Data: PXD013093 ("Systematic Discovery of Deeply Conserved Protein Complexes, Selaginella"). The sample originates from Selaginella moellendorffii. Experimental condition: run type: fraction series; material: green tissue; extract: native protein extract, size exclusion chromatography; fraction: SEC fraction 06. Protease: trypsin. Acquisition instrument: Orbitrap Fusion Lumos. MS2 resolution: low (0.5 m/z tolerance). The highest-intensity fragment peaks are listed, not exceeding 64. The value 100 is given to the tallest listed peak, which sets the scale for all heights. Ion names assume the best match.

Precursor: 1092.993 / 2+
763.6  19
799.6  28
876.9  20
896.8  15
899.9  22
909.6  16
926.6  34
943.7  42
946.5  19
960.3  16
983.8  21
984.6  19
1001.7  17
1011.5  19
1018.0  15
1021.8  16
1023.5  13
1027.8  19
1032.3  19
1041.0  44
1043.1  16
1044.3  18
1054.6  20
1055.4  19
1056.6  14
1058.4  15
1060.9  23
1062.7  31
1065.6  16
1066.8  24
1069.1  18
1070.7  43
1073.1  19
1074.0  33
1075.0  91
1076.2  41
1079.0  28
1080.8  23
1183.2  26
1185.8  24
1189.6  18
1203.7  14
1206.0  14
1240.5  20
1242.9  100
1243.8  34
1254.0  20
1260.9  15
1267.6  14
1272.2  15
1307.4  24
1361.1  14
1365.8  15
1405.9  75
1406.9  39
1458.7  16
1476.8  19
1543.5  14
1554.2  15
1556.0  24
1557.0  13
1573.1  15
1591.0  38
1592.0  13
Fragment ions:
763.6 → b7-NH3
799.6 → y6
926.6 → b8-NH3
943.7 → b8
1070.7 → b10-NH3
1185.8 → y10
1242.9 → y11
1243.8 → y11 isotope
1405.9 → y12
1406.9 → y12 isotope
1476.8 → y13
1556.0 → b14-NH3
1557.0 → b14-NH3 isotope
1591.0 → y14
1592.0 → y14 isotope
Peptide matches:
  GNFLYNAYGSNGQWGFFDK: 90%
Modified residues: none; Molecular formula: C103H133N25O29; Theoretical neutral mass: 2183.9701 Da; Explained intensity: 35%; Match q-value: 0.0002; Neutral mass: 2183.971 Da; Order taken from the database: G1-Y5, S10-Q13, W14-K19